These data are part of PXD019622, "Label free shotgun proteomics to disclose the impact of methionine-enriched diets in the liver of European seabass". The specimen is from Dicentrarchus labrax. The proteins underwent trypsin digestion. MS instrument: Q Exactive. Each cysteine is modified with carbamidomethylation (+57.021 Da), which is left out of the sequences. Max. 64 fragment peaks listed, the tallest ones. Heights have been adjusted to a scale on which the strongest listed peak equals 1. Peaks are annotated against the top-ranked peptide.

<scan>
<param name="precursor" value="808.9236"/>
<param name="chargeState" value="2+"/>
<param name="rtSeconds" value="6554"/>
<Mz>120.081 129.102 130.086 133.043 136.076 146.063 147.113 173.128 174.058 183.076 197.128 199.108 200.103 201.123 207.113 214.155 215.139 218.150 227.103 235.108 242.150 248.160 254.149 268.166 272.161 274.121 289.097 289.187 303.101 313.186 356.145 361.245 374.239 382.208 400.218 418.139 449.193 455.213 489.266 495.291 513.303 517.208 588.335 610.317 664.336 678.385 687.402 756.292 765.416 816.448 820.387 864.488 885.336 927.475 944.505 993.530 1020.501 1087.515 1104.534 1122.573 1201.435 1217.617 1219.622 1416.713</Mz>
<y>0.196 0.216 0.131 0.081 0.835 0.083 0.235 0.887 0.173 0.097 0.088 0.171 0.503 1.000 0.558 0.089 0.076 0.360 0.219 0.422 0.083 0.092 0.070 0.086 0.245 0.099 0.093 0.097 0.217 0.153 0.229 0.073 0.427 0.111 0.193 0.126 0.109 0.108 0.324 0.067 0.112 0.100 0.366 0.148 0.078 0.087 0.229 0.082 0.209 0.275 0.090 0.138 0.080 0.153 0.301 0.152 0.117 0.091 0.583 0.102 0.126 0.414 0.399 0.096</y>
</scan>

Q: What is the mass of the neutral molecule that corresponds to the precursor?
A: Subtract 1.00728 from the m/z and multiply the result by 2: 1615.833 Da.

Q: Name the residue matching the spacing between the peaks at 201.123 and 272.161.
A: The gap amounts to 71.038; the matching residue is alanine (A) at residue mass 71.037.

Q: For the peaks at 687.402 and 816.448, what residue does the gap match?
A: The gap equals 129.046 and corresponds to glutamate (E), which has a residue mass of 129.043.

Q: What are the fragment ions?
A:
m/z 129.102: y1-H2O
m/z 130.086: y1-NH3
m/z 133.043: Imm-C(cam)
m/z 147.113: y1
m/z 173.128: a2
m/z 200.103: internal AQ
m/z 201.123: b2
m/z 214.155: internal QL-CO
m/z 218.150: y2
m/z 242.150: internal QL
m/z 254.149: b3-H2O
m/z 272.161: b3
m/z 274.121: internal LC
m/z 289.097: internal CQ
m/z 313.186: internal LAQ
m/z 374.239: y4
m/z 382.208: b4-H2O
m/z 400.218: b4
m/z 418.139: internal CQE
m/z 489.266: y5
m/z 495.291: b5-H2O
m/z 513.303: b5
m/z 517.208: internal CQEV
m/z 588.335: y6
m/z 664.336: y12-H2O++
m/z 687.402: y7
m/z 816.448: y8
m/z 927.475: y9-NH3
m/z 944.505: y9
m/z 1087.515: y10-NH3
m/z 1104.534: y10
m/z 1217.617: y11
m/z 1416.713: y13

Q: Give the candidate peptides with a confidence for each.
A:
  SLAQLCQEVVDGVAK [90%]